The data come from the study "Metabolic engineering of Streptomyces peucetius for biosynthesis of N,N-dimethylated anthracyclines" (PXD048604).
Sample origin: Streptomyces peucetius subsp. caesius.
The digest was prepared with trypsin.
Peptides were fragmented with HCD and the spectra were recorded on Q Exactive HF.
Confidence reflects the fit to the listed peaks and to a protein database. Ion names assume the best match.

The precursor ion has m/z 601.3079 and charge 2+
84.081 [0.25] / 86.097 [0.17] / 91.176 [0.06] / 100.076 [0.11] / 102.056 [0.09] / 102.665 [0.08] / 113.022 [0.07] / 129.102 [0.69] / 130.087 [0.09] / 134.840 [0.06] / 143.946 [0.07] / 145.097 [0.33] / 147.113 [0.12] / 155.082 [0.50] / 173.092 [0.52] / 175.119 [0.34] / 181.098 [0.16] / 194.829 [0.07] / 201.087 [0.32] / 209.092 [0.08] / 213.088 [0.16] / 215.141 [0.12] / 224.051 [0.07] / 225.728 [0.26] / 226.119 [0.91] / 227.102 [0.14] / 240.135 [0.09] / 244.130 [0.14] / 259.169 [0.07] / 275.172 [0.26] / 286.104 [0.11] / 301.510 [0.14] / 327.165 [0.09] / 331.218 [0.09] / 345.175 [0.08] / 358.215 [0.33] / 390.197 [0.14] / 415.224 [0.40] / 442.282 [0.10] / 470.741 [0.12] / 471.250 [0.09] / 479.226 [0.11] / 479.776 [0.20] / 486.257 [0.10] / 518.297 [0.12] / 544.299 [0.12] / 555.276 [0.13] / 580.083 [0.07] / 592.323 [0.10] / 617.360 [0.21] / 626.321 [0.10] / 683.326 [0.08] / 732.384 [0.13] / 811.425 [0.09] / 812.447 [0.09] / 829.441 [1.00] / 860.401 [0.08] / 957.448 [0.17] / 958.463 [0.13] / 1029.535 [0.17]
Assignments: imm(K-NH3) 84.081; imm(E) 102.056; y1-H2O 129.102; y1-NH3 130.087; a2 145.097; y1 147.113; b2-H2O 155.082; b2 173.092; AE internal 201.087; EP-H2O internal 209.092; PD internal 213.088; b3-H2O 226.119; EP internal 227.102; b3 244.130; y3 275.172; y4 390.197; y8++ 415.224; y9-H2O++ 470.741; y5 518.297; PDVKD internal 555.276; y6 617.360; y7 732.384; y8-H2O 811.425; y8 829.441; y10 1029.535
Best hit: ATAEPDVKDAGK [99%]
Precursor error: +2.2 ppm; Share of listed intensity explained: 63%; Backbone bonds with an ion: 9 of 11; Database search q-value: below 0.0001; Order taken from the database: A1-T2, A10-G11